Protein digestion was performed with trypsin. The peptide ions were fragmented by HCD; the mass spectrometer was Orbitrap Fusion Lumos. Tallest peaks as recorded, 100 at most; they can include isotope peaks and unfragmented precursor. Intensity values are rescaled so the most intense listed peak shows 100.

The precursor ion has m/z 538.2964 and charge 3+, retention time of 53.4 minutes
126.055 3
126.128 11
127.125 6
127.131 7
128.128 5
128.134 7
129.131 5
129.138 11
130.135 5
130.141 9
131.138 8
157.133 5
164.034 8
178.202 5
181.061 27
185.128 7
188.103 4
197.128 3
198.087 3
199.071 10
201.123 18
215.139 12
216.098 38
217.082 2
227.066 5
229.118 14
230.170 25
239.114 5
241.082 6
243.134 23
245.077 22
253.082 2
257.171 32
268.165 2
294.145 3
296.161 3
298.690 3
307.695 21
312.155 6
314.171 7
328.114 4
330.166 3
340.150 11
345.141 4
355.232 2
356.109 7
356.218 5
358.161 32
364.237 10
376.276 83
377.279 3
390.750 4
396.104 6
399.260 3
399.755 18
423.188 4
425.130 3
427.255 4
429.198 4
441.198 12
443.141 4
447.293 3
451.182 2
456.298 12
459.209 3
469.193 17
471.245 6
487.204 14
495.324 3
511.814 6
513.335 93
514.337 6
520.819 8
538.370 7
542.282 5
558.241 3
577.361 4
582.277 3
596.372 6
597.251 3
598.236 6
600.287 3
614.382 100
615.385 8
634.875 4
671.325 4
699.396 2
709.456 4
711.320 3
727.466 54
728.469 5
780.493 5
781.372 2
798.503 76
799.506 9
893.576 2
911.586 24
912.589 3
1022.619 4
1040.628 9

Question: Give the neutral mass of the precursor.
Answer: 1611.867 Da, i.e. (m/z − 1.00728) × 3.

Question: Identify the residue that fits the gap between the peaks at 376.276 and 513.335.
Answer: The two peaks differ by 137.059; this matches histidine (H), residue mass 137.059.

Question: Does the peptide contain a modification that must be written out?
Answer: Yes, it bears a TMT 6/10/11-plex tag on K12.

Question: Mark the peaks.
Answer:
  376.276 y1
  513.335 y2
  257.171 y2^2
  614.382 y3
  307.695 y3^2
  727.466 y4
  364.237 y4^2
  798.503 y5
  399.755 y5^2
  911.586 y6
  456.298 y6^2
  1040.628 y7
  520.819 y7^2
  577.361 y8^2
  634.875 y9^2
  699.396 y10^2
  216.098 b2
  345.141 b3
  495.324 y2-H2O
  596.372 y3-H2O
  298.690 y3-H2O^2
  709.456 y4-H2O
  355.232 y4-H2O^2
  780.493 y5-H2O
  390.750 y5-H2O^2
  893.576 y6-H2O
  447.293 y6-H2O^2
  1022.619 y7-H2O
  511.814 y7-H2O^2
  198.087 b2-H2O
  199.071 b2-NH3
  328.114 b3-NH3
  443.141 b4-NH3
  188.103 a2
  157.133 internal IA-CO
  185.128 internal IA
  197.128 internal LT-H2O
  201.123 internal DL-CO
  215.139 internal LT
  217.082 internal ED-CO
  227.066 internal ED-H2O
  229.118 internal DL
  239.114 internal TH
  243.134 internal LE
  245.077 internal ED
  296.161 internal EIA-H2O
  314.171 internal EIA
  340.150 internal EDL-H2O
  356.218 internal LEI
  358.161 internal EDL
  399.260 internal IALT
  427.255 internal LEIA
  471.245 internal DLEI
  487.204 internal EDLE
  230.170 intact tag
  126.128 reporter
  127.125 reporter
  127.131 reporter
  128.128 reporter
  128.134 reporter
  129.131 reporter
  129.138 reporter
  130.135 reporter
  130.141 reporter
  131.138 reporter
  377.279 y1 isotope
  514.337 y2 isotope
  615.385 y3 isotope
  728.469 y4 isotope
  799.506 y5 isotope
  912.589 y6 isotope

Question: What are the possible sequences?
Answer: SQEDLEIALTHK[TMT6plex], probability 99%

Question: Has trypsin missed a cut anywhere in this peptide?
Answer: No missed sites.

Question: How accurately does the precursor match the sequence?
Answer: Expected m/z 538.2963; deviation +0.2 ppm.

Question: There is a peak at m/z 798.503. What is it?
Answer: m/z 798.503 corresponds to y5, i.e. the last 5 residues (ALTHK), charge 1+.

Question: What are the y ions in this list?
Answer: y1, y2, y3, y4, y5, y6, y7, y8, y9 and y10.